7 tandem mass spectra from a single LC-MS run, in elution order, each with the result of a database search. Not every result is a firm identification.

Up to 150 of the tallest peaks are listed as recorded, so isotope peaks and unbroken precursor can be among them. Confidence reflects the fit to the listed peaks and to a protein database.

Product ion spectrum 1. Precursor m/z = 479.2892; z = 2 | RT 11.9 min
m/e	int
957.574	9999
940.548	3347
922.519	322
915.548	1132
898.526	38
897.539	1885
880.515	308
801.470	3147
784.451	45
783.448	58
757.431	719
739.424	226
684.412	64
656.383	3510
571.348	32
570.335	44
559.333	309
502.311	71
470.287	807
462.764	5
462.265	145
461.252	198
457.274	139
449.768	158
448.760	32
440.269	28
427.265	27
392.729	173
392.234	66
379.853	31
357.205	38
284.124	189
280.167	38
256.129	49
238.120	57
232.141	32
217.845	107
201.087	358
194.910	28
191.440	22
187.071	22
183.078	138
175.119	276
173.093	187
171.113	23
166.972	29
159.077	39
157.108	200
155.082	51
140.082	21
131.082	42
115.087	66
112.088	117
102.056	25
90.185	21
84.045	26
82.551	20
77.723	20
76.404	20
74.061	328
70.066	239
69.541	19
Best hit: no confident match

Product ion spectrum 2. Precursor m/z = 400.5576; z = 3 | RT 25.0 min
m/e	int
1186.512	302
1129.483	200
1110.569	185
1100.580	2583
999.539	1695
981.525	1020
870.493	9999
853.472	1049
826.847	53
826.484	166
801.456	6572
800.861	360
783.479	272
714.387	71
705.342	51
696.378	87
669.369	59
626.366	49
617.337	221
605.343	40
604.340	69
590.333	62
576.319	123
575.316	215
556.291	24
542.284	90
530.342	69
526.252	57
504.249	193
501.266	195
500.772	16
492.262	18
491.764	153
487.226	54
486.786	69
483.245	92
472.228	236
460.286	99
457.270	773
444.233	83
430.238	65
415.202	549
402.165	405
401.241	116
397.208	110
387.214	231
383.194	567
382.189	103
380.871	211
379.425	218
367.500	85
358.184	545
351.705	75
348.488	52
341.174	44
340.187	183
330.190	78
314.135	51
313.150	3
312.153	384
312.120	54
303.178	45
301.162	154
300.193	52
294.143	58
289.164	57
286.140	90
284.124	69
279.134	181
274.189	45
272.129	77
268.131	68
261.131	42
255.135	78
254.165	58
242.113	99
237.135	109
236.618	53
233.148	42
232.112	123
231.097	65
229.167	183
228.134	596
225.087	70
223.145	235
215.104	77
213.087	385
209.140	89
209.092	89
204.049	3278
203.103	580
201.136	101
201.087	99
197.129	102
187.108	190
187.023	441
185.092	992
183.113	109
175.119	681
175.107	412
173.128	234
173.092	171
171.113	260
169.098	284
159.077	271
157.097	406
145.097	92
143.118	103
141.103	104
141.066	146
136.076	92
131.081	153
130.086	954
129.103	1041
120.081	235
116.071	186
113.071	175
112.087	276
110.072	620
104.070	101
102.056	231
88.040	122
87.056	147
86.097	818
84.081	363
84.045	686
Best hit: no reliable match

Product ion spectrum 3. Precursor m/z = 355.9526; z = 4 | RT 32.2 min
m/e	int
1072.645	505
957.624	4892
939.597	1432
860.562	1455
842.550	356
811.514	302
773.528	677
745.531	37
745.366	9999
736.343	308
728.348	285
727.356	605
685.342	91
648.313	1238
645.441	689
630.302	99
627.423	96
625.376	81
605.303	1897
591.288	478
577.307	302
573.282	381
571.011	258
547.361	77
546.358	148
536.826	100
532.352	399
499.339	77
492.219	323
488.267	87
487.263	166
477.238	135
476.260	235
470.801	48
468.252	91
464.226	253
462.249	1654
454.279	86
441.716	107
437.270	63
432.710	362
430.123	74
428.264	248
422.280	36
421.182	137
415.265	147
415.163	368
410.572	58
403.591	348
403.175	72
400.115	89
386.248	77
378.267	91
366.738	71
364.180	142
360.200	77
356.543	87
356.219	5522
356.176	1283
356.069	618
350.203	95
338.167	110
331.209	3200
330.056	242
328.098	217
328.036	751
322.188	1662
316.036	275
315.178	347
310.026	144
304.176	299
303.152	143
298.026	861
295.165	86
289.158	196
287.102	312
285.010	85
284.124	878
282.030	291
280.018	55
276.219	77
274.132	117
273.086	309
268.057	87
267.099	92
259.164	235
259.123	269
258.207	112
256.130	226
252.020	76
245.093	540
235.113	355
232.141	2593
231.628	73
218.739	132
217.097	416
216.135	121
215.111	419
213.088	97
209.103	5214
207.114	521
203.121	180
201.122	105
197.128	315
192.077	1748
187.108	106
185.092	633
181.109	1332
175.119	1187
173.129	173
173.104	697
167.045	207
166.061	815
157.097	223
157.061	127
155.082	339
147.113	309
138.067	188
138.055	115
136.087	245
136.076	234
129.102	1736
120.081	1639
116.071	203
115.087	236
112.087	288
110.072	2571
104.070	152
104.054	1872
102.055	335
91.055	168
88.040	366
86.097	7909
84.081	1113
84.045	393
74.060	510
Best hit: NSFDPSKITRKK
Confidence in the match: 70%
Fragment ions: 74.060 is y1++ | 84.081 is imm(K-NH3) | 86.097 is imm(L/I) | 88.040 is imm(D) | 112.087 is imm(R-NH3) | 120.081 is imm(F) | 129.102 is y1-H2O+ | 147.113 is y1+ | 378.267 is y6-H2O++ | 386.248 is internal TRK | 422.280 is y7-NH3++ | 470.801 is y8-NH3++ | 532.352 is y4+ | 536.826 is y9++ | 627.423 is y5-H2O+ | 645.441 is y5+ | 773.528 is y6+ | 842.550 is y7-H2O+ | 860.562 is y7+ | 939.597 is y8-H2O+ | 957.624 is y8+ | 1072.645 is y9+

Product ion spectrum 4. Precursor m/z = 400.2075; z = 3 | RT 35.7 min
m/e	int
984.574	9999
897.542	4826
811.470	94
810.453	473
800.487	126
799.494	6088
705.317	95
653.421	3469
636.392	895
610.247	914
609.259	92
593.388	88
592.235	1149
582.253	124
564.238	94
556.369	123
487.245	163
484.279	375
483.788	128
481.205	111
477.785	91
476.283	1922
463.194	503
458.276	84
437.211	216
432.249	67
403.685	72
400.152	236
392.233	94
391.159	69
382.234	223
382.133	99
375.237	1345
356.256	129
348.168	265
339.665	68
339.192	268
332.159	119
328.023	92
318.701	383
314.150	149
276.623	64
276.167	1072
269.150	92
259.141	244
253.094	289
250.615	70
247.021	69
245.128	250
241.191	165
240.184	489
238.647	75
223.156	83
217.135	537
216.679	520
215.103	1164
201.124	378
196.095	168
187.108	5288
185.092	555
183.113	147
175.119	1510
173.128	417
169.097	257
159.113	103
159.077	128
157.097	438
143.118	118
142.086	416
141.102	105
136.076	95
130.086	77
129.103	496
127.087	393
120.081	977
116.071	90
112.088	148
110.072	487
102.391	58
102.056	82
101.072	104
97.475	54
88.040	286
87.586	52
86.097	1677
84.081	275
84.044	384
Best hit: EVHDEITVTR
Confidence in the match: 98%
Protein: Structural maintenance of chromosomes protein 2 (SMC2, O95347) | Protein positions: 96-105 | Order not fixed by the main ion series: E1-D4
Fragment ions: 84.044 is imm(E-H2O) | 86.097 is imm(L/I) | 88.040 is imm(D) | 102.056 is a1+ | 110.072 is imm(H) | 112.088 is imm(R-NH3) | 175.119 is y1+ | 201.124 is a2+ | 238.647 is y4++ | 259.141 is y2-NH3+ | 276.167 is y2+ | 348.168 is b3-H2O+ | 375.237 is y3+ | 382.133 is internal HDE | 403.685 is b7-H2O++ | 458.276 is y4-H2O+ | 463.194 is b4-H2O+ | 476.283 is y4+ | 481.205 is b4+ | 582.253 is a5+ | 592.235 is b5-H2O+ | 610.247 is b5+ | 705.317 is b6-H2O+

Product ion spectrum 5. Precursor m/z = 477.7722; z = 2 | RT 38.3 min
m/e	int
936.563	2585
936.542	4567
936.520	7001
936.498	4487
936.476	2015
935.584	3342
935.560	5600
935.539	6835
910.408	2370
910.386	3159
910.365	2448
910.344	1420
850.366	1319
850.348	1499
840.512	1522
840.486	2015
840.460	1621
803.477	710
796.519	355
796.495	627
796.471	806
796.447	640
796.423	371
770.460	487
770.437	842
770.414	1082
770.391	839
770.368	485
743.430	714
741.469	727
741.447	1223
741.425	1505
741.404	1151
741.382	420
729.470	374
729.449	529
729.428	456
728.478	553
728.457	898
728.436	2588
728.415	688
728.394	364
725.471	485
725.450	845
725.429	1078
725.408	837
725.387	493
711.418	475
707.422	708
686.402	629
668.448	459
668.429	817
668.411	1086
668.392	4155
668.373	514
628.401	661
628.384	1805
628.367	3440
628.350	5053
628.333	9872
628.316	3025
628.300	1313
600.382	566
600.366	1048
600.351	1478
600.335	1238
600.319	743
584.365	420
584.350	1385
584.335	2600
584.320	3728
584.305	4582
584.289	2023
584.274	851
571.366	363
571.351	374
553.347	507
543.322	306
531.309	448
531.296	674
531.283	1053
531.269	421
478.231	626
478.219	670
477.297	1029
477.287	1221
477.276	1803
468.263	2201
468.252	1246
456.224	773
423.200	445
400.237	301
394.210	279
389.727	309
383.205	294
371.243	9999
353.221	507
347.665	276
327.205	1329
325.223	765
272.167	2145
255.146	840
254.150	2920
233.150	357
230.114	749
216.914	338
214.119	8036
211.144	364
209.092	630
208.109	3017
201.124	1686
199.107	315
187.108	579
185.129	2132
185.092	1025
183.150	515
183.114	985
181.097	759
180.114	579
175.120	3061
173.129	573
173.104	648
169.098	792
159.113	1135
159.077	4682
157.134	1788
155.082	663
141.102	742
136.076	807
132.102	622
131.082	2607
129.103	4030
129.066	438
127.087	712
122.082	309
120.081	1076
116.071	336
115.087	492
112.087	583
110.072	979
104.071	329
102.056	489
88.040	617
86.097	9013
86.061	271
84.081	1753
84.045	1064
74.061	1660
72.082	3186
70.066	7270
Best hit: unidentified

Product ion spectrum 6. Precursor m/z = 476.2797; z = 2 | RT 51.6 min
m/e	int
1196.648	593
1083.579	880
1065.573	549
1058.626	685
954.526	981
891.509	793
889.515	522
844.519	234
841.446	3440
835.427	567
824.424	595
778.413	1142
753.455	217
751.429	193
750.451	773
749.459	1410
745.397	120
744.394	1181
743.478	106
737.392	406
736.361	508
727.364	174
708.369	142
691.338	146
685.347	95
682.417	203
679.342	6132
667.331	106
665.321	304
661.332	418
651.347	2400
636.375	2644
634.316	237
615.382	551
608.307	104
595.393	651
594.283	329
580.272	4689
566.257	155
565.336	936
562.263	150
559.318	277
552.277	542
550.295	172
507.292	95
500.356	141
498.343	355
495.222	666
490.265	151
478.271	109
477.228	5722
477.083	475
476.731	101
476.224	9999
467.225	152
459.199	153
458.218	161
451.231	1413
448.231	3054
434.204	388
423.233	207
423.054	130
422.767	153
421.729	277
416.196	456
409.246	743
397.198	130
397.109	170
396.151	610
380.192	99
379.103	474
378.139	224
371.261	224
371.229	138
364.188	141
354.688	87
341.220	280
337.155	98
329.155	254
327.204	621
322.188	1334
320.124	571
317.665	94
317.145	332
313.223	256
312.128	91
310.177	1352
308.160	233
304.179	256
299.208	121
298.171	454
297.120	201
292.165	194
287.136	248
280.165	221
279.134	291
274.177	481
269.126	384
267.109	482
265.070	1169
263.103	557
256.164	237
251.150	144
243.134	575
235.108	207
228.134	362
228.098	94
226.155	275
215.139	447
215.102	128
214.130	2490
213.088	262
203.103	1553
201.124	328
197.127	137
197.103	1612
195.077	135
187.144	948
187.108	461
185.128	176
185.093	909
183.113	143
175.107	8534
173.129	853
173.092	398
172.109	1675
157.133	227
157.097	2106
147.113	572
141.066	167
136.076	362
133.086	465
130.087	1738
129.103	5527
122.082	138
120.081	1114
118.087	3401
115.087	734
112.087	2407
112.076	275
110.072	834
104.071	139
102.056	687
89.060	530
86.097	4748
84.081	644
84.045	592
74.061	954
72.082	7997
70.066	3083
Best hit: TTIAGVVYK
Confidence in the match: 85%
Protein: Proteasome subunit beta type-7 (PSMB7, Q99436) | Protein positions: 44-52 | Order not fixed by the main ion series: G5-V6
Fragment ions: 72.082 is imm(V) | 74.061 is a1+ | 84.081 is imm(K-NH3) | 86.097 is imm(L/I) | 129.103 is y1-H2O+ | 130.087 is y1-NH3+ | 136.076 is imm(Y) | 147.113 is y1+ | 175.107 is a2+ | 185.093 is b2-H2O+ | 203.103 is b2+ | 228.134 is internal AGV | 256.164 is internal GVV | 292.165 is y2-H2O+ | 310.177 is y2+ | 327.204 is internal AGVV | 341.220 is internal IAGV | 409.246 is y3+ | 565.336 is y5+ | 636.375 is y6+ | 749.459 is y7+

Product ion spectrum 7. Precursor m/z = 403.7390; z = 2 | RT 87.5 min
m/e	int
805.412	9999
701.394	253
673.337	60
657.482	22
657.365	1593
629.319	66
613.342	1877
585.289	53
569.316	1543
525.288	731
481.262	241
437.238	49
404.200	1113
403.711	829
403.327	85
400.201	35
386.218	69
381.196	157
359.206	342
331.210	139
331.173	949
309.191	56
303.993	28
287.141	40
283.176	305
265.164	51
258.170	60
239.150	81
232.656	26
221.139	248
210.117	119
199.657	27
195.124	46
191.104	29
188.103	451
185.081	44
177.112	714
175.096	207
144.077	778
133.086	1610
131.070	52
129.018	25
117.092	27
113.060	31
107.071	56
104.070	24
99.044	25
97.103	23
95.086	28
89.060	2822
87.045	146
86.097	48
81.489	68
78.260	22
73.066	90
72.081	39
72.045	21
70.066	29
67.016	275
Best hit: unknown

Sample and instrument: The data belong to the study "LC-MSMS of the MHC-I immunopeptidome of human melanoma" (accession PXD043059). The sample was obtained from Homo sapiens. The sample: extract: MHC class I immunoprecipitated peptides. A protease was not used on the sample before the peptides were measured. Run on orbitrap.